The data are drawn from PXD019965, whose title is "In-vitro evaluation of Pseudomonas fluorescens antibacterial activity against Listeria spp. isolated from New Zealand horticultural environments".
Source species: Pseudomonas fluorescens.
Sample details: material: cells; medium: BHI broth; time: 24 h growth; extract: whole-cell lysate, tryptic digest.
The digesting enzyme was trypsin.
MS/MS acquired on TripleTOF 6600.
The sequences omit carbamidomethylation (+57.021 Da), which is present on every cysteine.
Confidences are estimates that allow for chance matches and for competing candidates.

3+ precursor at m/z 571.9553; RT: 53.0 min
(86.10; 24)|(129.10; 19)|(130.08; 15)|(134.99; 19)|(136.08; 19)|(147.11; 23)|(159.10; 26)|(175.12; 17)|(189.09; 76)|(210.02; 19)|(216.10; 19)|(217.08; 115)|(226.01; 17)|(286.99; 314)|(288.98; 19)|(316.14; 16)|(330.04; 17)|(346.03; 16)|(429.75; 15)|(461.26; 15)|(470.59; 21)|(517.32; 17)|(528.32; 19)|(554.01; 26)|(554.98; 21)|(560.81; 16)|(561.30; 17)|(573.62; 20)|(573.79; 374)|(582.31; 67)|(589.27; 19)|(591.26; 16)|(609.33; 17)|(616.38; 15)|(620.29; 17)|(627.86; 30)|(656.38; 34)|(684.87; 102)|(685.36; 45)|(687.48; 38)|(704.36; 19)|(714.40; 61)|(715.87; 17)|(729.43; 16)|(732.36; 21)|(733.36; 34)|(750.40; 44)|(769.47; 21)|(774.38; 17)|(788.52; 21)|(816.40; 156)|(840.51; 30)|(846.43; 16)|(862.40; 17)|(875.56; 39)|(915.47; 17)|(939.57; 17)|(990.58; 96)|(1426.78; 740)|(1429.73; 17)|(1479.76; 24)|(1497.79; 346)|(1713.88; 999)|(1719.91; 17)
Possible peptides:
#1 SEENTYDSTSIKVLK, probability 0.99
Molecular formula: C73H120N18O29
Theoretical neutral mass: 1712.8469 Da
Backbone bonds with an ion: 7 of 14
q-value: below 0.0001
Precursor neutral mass: 1712.844 Da
Assignments: y13 1497.79 | b2 217.08 | y12^2 684.87 | y9 990.58 | a2 189.09 | y8 875.56 | y6 687.48 | y11^2 627.86 | imm L/I 86.10 | y13-H2O 1479.76 | y7 788.52 | y1-H2O 129.10 | imm Y 136.08